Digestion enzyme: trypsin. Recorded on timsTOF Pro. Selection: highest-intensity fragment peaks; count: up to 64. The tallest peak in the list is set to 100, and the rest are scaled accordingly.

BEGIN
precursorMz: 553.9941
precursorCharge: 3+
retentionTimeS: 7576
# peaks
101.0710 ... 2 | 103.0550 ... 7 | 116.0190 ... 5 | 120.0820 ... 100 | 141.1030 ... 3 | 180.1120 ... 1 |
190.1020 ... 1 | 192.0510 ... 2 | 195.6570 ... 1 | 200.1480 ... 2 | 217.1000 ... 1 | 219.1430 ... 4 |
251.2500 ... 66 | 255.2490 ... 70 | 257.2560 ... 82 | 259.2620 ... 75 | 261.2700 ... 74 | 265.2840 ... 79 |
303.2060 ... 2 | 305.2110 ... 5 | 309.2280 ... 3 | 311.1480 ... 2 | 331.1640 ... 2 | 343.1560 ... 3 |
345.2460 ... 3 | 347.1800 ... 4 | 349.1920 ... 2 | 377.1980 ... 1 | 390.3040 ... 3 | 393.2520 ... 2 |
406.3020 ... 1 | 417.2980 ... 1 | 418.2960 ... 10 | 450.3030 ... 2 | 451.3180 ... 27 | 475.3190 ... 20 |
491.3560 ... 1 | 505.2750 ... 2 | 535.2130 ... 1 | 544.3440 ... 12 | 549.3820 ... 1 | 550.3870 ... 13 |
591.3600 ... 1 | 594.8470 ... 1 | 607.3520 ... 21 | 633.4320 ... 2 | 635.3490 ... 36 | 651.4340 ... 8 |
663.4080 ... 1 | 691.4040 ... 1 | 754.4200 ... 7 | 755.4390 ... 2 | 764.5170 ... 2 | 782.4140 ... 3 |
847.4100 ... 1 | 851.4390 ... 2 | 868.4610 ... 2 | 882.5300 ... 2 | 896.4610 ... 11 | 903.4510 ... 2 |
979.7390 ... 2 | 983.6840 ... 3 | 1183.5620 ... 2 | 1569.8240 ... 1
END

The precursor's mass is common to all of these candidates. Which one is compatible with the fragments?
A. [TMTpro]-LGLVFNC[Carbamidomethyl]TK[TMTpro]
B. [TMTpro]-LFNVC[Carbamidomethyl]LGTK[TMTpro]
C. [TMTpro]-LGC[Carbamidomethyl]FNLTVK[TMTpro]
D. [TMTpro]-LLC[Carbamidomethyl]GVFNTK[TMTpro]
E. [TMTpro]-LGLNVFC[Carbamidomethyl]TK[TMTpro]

Best fit: C
How many b and y ions match? 3 for A, 2 for B, 9 for C, 3 for D and 3 for E.

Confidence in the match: very high, 99%
Ions assigned: {"immonium F": 120.0820, "cleaved tag": 305.2110, "a1": 390.3040, "b1": 418.2960, "y1": 451.3180, "b2": 475.3190, "y2": 550.3870, "a3": 607.3520, "b3": 635.3490, "y3": 651.4340, "a4": 754.4200, "y4": 764.5170, "b4": 782.4140, "a5": 868.4610, "b5": 896.4610}